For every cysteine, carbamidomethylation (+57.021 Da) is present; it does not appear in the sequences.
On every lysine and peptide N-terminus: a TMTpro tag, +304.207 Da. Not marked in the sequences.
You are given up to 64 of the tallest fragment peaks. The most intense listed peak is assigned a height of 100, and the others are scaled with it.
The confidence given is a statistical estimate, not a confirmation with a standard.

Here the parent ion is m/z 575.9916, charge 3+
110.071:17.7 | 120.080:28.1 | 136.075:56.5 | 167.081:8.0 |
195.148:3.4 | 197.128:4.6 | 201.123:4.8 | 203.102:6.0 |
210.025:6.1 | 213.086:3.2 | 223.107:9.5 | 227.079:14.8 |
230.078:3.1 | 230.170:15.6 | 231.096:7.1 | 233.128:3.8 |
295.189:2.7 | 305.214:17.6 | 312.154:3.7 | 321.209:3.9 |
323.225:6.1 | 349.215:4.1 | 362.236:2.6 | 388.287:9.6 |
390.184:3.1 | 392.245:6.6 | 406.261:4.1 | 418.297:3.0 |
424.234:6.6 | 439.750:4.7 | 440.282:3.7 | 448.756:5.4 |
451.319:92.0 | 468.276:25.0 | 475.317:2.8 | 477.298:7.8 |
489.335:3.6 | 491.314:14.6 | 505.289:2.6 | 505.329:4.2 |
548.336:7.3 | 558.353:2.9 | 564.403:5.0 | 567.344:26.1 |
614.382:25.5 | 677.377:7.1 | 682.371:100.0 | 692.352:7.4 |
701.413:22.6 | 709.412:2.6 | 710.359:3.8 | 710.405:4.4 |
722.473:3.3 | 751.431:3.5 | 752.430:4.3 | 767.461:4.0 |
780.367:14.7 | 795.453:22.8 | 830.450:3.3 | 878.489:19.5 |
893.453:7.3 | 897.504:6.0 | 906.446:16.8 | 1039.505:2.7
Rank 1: YVDLTESYK (0.99)
Formula: C67[13C]14H126N12[15N]4O24; Theoretical neutral mass: 1724.9482 Da; Explained intensity: 58%; Cleavages seen: 8 of 8; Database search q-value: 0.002; Precursor neutral mass: 1724.953 Da; Residues the ladder does not order: none
Identified fragments: 136.075 -> imm Y | 203.102 -> int TE-CO | 213.086 -> int TE-H2O | 231.096 -> int TE | 305.214 -> whole tag | 440.282 -> a1 | 451.319 -> y1 | 468.276 -> b1 | 567.344 -> b2 | 614.382 -> y2 | 682.371 -> b3 | 701.413 -> y3 | 767.461 -> a4 | 795.453 -> b4 | 830.450 -> y4 | 878.489 -> b5-H2O

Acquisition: Peptides were generated by digestion with trypsin. Instrument of acquisition: Orbitrap Exploris 480. Where isotope peaks gave a fragment's charge, it was converted to its singly charged m/z.